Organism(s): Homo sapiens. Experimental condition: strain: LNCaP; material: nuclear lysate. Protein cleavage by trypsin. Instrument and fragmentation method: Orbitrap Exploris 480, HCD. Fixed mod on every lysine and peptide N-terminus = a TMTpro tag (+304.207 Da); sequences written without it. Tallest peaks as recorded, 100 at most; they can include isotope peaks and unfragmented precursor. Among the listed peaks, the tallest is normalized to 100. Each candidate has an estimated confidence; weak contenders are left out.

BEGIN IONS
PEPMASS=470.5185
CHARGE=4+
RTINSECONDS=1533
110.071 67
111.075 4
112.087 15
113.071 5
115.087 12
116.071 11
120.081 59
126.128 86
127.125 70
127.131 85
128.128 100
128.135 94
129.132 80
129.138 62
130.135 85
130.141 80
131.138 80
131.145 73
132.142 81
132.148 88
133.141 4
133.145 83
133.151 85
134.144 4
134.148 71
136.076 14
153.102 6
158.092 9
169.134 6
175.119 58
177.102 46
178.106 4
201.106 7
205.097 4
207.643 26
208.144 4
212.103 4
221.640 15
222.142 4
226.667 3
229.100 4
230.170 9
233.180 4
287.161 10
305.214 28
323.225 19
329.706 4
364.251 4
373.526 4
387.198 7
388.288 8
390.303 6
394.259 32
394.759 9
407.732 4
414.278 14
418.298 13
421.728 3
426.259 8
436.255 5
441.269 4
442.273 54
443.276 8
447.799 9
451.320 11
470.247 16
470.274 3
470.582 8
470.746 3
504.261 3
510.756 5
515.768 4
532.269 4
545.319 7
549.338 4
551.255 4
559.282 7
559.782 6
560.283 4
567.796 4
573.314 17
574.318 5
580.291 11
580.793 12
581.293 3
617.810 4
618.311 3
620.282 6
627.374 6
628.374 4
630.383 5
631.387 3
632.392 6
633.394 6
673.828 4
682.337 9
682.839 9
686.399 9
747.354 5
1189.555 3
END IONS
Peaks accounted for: y(1) +R = 175.12, y(4)++ +PM(+15.99)K = 426.26, y(8)+++ = 436.26, b(1) +H = 442.27, b(1)++ = 221.64, b(2) +M = 573.31, b(2)++ = 287.16, b(3) +L = 686.40, b(4)++ +Q = 407.73, y(1)-NH3 = 158.09, y(4)-CH4SO++ = 394.26, a(1) = 414.28, a(2) = 545.32, H immonium = 110.07, R-NH3 immonium = 112.09, whole tag = 305.21, reporter ion = 126.13, reporter ion = 127.13, reporter ion = 127.13, reporter ion = 128.13, reporter ion = 128.14, reporter ion = 129.13, reporter ion = 129.14, reporter ion = 130.14, reporter ion = 130.14, reporter ion = 131.14, reporter ion = 131.15, reporter ion = 132.14, reporter ion = 132.15, reporter ion = 133.14, reporter ion = 133.15, reporter ion = 133.15, reporter ion = 134.14, reporter ion = 134.15, H immonium isotope = 111.08, b(1)++ isotope = 222.14, y(4)-CH4SO++ isotope = 394.76, b(1) isotope = 443.28, b(2) isotope = 574.32
Proposed sequence: HMLQVDPM(+15.99)KR - 99%
Error: -0.8 ppm; Matched intensity: 77%; Cleavages seen: 6 of 9; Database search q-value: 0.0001; From protein: 5'-AMP-activated protein kinase catalytic subunit alpha-1 (PRKAA1, Q13131); Observed mass: 1878.045 Da; Order not shown by the fragments: V5-D6, P7-K9